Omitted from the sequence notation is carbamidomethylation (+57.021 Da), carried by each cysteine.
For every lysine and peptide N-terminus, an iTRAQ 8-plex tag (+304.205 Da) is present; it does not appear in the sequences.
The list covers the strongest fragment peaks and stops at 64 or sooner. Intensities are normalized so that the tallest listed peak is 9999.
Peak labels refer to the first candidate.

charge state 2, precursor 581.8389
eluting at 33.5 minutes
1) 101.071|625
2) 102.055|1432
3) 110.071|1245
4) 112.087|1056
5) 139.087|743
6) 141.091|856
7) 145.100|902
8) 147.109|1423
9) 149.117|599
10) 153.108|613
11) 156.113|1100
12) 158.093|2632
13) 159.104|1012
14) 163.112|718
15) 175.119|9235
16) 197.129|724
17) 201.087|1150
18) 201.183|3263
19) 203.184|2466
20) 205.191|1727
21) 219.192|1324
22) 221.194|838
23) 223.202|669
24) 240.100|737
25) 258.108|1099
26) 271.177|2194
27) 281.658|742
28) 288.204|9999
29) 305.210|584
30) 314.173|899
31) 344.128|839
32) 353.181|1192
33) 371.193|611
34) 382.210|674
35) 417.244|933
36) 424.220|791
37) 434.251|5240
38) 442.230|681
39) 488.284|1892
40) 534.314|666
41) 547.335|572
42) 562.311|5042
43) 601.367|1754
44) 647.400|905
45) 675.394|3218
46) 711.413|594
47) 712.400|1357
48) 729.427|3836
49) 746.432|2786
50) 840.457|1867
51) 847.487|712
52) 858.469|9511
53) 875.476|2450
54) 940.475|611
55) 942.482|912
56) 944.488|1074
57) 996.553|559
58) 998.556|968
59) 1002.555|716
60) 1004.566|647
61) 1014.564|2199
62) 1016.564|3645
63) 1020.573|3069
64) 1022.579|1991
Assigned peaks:
  101.071 immonium Q
  102.055 immonium E
  112.087 immonium R-NH3
  158.093 y1-NH3+
  175.119 y1+
  201.087 internal AE
  271.177 y2-NH3+
  288.204 y2+
  305.210 intact tag
  314.173 internal LAE
  417.244 y3+
  434.251 b1+
  442.230 internal QLAE
  488.284 y4+
  534.314 a2+
  562.311 b2+
  601.367 y5+
  647.400 a3+
  675.394 b3+
  711.413 y6-H2O+
  712.400 y6-NH3+
  729.427 y6+
  746.432 b4+
  847.487 a5+
  875.476 b5+
Assignment: EQLAELR
Estimated confidence: very strong
Next best: none found
Modifications: only the fixed ones
Monoisotopic mass: 1161.6660 Da
Error: -2.4 ppm
Intensity explained: 53%
Bonds covered: 6 of 6
Order not shown by the fragments: none

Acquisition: The sample was sourced from Capra hircus. Recorded for this sample: strain: Anhui white goat; material: ovary; itraq mix: prepubertal and pubertal ovaries. Protease used: trypsin. Instrument: Q Exactive HF.